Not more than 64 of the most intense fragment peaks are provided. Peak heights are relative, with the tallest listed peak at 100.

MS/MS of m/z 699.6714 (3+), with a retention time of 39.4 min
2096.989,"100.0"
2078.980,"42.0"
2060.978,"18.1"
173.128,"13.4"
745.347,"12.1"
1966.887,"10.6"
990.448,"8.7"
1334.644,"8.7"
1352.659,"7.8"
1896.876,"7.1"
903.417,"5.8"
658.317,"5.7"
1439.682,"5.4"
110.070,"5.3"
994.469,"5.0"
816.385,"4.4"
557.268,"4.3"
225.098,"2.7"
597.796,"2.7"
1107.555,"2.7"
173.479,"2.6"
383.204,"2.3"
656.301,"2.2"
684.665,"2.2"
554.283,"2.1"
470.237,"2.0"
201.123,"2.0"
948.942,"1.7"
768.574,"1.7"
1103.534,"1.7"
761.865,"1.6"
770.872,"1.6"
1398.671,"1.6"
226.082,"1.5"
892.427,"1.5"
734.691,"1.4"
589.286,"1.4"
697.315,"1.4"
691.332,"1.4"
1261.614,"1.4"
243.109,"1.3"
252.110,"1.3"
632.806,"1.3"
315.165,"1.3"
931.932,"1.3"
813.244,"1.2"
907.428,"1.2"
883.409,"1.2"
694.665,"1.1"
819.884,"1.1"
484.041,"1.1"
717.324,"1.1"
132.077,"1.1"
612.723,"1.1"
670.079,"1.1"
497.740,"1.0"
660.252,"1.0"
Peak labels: 383.204 y3 +HNL | 470.237 y4 +S | 557.268 y5 +S | 658.317 y6 +T | 745.347 y7 +S | 816.385 y8 +A | 903.417 y9 +S | 990.448 y10 +S | 1103.534 y11 +L | 1261.614 y13 +SA | 1398.671 y14 +H | 1896.876 y19 | 948.942 y19(2+) | 201.123 b2 +SL | 315.165 b3 +N | 994.469 b10 | 497.740 b10(2+) | 1107.555 b11 +L | 554.283 b11(2+) | 597.796 b12(2+) +S | 1352.659 b14 +SA | 1439.682 b15 +S | 770.872 b16(2+) +T | 883.409 y18-17(2+) | 589.286 b12-17(2+) | 632.806 b13-17(2+) | 1334.644 b14-18 | 761.865 b16-18(2+) | 173.128 a2 | 2096.989 precursor | 110.070 H immonium
Leading candidate: SLNQQGAHSALSSASTSSHNL
Assignment confidence: 99%
Modified residues: none; Molecular formula: C84H137N29O34; Theoretical neutral mass: 2095.9883 Da; Intensity explained: 68%; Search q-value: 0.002; Measured neutral mass: 2095.992 Da

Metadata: Sampled organism(s): Homo sapiens. Sample details: run type: fraction series; strain: SK-N-MC expressing HLA-A*02:01; material: cells; health: Ewing sarcoma; treatment: untreated; extract: HLA class I peptides (bb7.2 immunoprecipitation); fraction: 5. No protease digestion was performed before the peptides were measured. Analysis was carried out on Orbitrap Fusion.